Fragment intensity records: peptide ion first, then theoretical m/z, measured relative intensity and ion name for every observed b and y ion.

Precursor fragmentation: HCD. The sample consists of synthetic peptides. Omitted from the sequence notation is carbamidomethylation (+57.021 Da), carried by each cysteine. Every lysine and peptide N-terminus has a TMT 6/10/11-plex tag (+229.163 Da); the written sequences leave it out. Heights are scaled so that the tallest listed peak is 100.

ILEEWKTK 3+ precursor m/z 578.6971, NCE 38
- 343.254[78] "b1"
- 376.276[44] "y1"
- 417.794[12] "y3^2+"
- 456.338[31] "b2"
- 477.323[54] "y2"
- 510.834[60] "y4^2+"
- 575.355[40] "y5^2+"
- 585.381[46] "b3"
- 629.384[23] "b6^2+"
- 639.877[34] "y6^2+"
- 679.908[10] "b7^2+"
- 696.419[100] "y7^2+"
- 714.424[40] "b4"
- 834.581[11] "y3"
- 900.503[9] "b5"
- 1020.661[5] "y4"

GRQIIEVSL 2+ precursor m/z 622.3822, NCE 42
- 132.102[18] "y1"
- 219.134[33] "y2"
- 287.192[2] "b1"
- 342.721[23] "b4^2+"
- 399.263[25] "b5^2+"
- 443.293[9] "b2"
- 463.785[100] "b6^2+"
- 513.319[9] "b7^2+"
- 556.835[5] "b8^2+"
- 571.351[3] "b3"
- 684.435[5] "b4"
- 797.519[4] "b5"
- 926.562[13] "b6"
- 1025.630[1] "b7"

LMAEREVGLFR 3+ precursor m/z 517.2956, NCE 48
- 175.119[86] "y1"
- 322.187[10] "y2"
- 343.254[100] "b1"
- 415.741[8] "b5^2+"
- 435.271[4] "y3"
- 438.756[5] "y7^2+"
- 474.295[41] "b2"
- 480.263[8] "b6^2+"
- 492.293[26] "y4"
- 529.797[3] "b7^2+"
- 538.796[2] "y9^2+"
- 545.332[24] "b3"
- 558.308[17] "b8^2+"
- 591.361[18] "y5"
- 604.316[4] "y10^2+"
- 614.850[2] "b9^2+"
- 674.374[13] "b4"
- 720.404[9] "y6"

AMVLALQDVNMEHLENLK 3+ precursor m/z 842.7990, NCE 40
- 301.207[31] "b1"
- 302.205[3] "y3^2+"
- 376.276[96] "y1"
- 432.248[38] "b2"
- 489.360[22] "y2"
- 491.798[5] "y6^2+"
- 531.316[58] "b3"
- 603.403[24] "y3"
- 644.400[66] "b4"
- 715.437[100] "b5"
- 732.445[38] "y4"
- 828.521[32] "b6"
- 841.434[2] "b13^2+"
- 845.529[31] "y5"
- 956.580[8] "b7"
- 982.588[9] "y6"
- 1071.607[24] "b8"
- 1111.631[3] "y7"
- 1170.675[4] "b9"
- 1242.671[4] "y8"
- 1284.718[4] "b10"
- 1356.714[2] "y9"
- 1455.783[2] "y10"
- 1544.801[2] "b12"

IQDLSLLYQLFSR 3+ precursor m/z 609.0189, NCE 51
- 175.119[19] "y1"
- 262.151[8] "y2"
- 343.254[32] "b1"
- 409.219[9] "y3"
- 471.313[17] "b2"
- 522.303[12] "y4"
- 586.340[100] "b3"
- 650.362[6] "y5"
- 699.424[19] "b4"
- 786.456[23] "b5"
- 813.425[8] "y6"
- 899.540[4] "b6"
- 926.509[4] "y7"

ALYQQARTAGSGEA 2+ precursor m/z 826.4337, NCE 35
- 219.098[2] "y2"
- 276.119[3] "y3"
- 301.207[100] "b1"
- 414.291[65] "b2"
- 420.173[4] "y5"
- 491.210[3] "y6"
- 530.809[26] "b7^2+"
- 577.355[44] "b3"
- 581.333[8] "b8^2+"
- 592.257[3] "y7"
- 616.851[8] "b9^2+"
- 645.362[9] "b10^2+"
- 688.878[13] "b11^2+"
- 705.413[37] "b4"
- 717.389[12] "b12^2+"
- 748.358[8] "y8"
- 781.910[54] "b13^2+"
- 819.396[16] "y9"
- 833.472[31] "b5"
- 904.509[18] "b6"
- 947.454[18] "y10"
- 1060.610[3] "b7"
- 1075.513[22] "y11"
- 1238.576[41] "y12"
- 1351.660[43] "y13"

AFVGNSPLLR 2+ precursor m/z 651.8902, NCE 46
- 175.119[100] "y1"
- 288.203[10] "y2"
- 301.207[69] "b1"
- 401.287[4] "y3"
- 448.276[78] "b2"
- 498.340[23] "y4"
- 547.344[41] "b3"
- 585.372[7] "y5"
- 604.366[52] "b4"
- 718.409[59] "b5"
- 756.436[10] "y7"
- 805.441[32] "b6"
- 855.505[6] "y8"
- 1002.573[7] "y9"

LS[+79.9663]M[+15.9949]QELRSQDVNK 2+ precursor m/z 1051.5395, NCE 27
- 343.254[17] "b1"
- 376.276[28] "y1"
- 490.319[19] "y2"
- 510.253[11] "b2"
- 589.387[100] "y3"
- 704.414[8] "y4"
- 796.917[10] "y11^2+"
- 832.473[7] "y5"
- 863.905[5] "b12^2+"
- 880.416[12] "y12^2+"
- 914.389[4] "b5"
- 919.505[14] "y6"
- 1188.690[8] "y8"
- 1513.692[10] "b10"

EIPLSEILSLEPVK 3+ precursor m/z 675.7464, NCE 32
- 286.702[13] "y3^2+"
- 376.276[16] "y1"
- 472.297[9] "b2"
- 475.344[5] "y2"
- 572.397[100] "y3"
- 682.434[10] "b4"
- 701.440[24] "y4"
- 769.466[5] "b5"
- 814.524[7] "y5"
- 898.508[54] "b6"
- 901.556[11] "y6"
- 1011.592[18] "b7"
- 1014.640[3] "y7"
- 1124.676[6] "b8"
- 1211.708[3] "b9"
- 1453.835[2] "b11"